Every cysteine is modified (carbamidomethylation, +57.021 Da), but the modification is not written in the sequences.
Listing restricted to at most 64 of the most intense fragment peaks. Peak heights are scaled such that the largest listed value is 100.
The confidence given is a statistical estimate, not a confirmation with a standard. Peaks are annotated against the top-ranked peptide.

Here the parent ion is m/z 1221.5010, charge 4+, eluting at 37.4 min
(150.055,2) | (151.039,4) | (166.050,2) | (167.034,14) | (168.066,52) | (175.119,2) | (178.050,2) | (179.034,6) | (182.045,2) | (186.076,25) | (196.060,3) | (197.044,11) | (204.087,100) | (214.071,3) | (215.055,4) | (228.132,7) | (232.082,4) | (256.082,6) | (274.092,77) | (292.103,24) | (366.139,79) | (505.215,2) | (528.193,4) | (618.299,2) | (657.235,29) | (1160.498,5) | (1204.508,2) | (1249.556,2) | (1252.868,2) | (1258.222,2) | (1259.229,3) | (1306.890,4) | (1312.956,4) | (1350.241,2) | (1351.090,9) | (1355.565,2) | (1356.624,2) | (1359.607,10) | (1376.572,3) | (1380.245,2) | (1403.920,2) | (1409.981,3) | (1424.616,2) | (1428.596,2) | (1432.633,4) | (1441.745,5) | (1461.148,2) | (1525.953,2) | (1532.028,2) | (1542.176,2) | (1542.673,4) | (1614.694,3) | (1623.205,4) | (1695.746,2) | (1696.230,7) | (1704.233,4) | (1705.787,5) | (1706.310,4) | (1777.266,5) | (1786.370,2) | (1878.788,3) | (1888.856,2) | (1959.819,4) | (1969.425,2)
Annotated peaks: -
Match: not identified

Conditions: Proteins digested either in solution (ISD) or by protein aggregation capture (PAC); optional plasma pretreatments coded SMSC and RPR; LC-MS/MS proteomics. Sample details: material: serum. Protein digestion was performed with trypsin. Note that fragmentation was by HCD.